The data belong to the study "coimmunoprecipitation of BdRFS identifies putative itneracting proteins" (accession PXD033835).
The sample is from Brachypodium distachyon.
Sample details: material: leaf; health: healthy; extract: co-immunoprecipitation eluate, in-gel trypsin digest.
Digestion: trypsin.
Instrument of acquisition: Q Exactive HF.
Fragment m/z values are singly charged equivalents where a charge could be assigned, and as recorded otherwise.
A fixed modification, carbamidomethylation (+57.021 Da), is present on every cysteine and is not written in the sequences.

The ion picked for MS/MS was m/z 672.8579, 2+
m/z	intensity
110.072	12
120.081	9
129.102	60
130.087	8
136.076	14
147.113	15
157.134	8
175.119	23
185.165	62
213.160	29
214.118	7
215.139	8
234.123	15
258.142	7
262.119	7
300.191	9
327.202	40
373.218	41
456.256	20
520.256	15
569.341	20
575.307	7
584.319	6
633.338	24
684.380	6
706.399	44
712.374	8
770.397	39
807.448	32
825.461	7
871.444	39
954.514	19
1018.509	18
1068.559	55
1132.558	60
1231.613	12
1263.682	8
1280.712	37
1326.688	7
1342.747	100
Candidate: LVNFTHLM(+15.99)PTR - 99%
Theoretical neutral mass: 1343.7020 Da; Error: -0.6 ppm; Intensity explained: 69%; Cleavages seen: 9 of 10; From protein: 60S ribosomal protein L27 (LOC100826008, I1GVB7); Residues: 74-84; Observed mass: 1343.701 Da
Annotation:
m/z 175.119: y1
m/z 373.218: y3
m/z 520.256: y4
m/z 633.338: y5
m/z 770.397: y6
m/z 871.444: y7
m/z 1018.509: y8
m/z 1132.558: y9
m/z 1231.613: y10
m/z 213.160: b2
m/z 327.202: b3
m/z 712.374: b6
m/z 825.461: b7
m/z 569.341: y5-CH4SO
m/z 706.399: y6-CH4SO
m/z 954.514: y8-CH4SO
m/z 1068.559: y9-CH4SO
m/z 456.256: b4-H2O
m/z 807.448: b7-H2O
m/z 185.165: a2
m/z 684.380: a6
m/z 214.118: int(VN)
m/z 234.123: int(NF-CO)
m/z 262.119: int(NF)
m/z 110.072: immonium H
m/z 120.081: immonium F